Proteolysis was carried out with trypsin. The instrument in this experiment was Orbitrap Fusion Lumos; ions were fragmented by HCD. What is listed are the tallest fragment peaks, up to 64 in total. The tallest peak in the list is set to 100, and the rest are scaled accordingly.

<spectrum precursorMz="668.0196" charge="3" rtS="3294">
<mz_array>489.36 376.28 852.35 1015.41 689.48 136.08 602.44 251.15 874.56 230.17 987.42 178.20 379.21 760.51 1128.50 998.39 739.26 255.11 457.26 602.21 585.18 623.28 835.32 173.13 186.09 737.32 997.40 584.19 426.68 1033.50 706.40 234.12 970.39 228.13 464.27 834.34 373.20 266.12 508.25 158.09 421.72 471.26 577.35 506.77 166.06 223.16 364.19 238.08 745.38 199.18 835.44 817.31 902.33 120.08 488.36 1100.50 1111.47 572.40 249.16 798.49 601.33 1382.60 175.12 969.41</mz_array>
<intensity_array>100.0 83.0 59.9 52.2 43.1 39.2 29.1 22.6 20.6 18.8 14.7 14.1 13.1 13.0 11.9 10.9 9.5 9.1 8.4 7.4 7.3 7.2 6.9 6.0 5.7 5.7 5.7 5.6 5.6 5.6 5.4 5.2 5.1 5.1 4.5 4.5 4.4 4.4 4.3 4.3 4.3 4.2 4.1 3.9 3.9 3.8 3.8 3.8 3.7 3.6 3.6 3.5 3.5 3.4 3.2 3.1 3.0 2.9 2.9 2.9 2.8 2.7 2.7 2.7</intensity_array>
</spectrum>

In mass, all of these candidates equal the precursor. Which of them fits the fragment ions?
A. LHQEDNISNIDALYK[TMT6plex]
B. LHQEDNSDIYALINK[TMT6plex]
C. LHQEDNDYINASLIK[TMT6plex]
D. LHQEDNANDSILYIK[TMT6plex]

LHQEDNDYINASLIK[TMT6plex], option C.

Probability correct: 99%
Labelled peaks:
  136.08 immonium Y
  158.09 int(NA-CO)
  186.09 int(NA)
  223.16 a2
  228.13 int(IN)
  230.17 tag ion
  251.15 b2
  266.12 int(HQ)
  376.28 y1
  379.21 b3
  426.68 b7++
  489.36 y2
  508.25 b4
  602.44 y3
  623.28 b5
  689.48 y4
  737.32 b6
  760.51 y5
  834.34 b7-H2O
  835.32 b7-NH3
  852.35 b7
  874.56 y6
  987.42 a8
  997.40 b8-H2O
  998.39 b8-NH3
  1015.41 b8
  1100.50 a9
  1111.47 b9-NH3
  1128.50 b9
  1382.60 b12-H2O